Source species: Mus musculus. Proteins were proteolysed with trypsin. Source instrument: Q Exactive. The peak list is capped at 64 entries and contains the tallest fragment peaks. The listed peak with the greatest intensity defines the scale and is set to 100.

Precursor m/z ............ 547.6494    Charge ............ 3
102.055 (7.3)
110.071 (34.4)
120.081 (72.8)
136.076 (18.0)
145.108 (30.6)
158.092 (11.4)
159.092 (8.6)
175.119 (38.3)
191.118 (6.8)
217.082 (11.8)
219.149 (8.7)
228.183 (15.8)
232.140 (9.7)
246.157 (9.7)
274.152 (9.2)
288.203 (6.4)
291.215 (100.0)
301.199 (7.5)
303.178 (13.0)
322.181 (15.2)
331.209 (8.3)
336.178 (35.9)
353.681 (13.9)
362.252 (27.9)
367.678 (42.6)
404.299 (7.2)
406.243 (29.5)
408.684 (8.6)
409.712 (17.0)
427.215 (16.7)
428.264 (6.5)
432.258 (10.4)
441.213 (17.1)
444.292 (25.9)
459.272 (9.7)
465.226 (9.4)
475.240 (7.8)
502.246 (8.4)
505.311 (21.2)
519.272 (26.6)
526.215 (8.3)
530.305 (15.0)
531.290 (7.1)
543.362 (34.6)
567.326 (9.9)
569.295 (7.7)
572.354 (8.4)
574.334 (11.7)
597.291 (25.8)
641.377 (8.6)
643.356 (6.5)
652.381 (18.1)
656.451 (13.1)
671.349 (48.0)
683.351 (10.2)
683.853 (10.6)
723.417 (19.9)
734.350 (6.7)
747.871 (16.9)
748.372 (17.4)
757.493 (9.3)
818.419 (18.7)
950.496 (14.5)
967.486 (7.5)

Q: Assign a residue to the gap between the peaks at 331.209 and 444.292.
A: Difference 113.083, in line with leucine or isoleucine (L/I) (residue mass 113.084).

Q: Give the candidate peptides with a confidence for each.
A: [+144.1021]-IPPDSETTLVLVGR
Estimated confidence: very strong, 99%

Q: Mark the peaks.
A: [(102.055, "immonium E"), (145.108, "intact tag"), (158.092, "y1-17"), (175.119, "y1"), (232.140, "y2"), (331.209, "y3"), (444.292, "y4"), (543.362, "y5"), (567.326, "b4"), (656.451, "y6"), (757.493, "y7"), (967.486, "b8-18")]

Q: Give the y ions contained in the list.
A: y1, y2, y3, y4, y5, y6 and y7.

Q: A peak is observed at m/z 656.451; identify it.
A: That peak, m/z 656.451, is y6: the last 6 residues (LVLVGR), charge 1+.

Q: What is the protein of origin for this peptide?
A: Band 3 anion transport protein (Slc4a1, P04919), residues 233 to 246.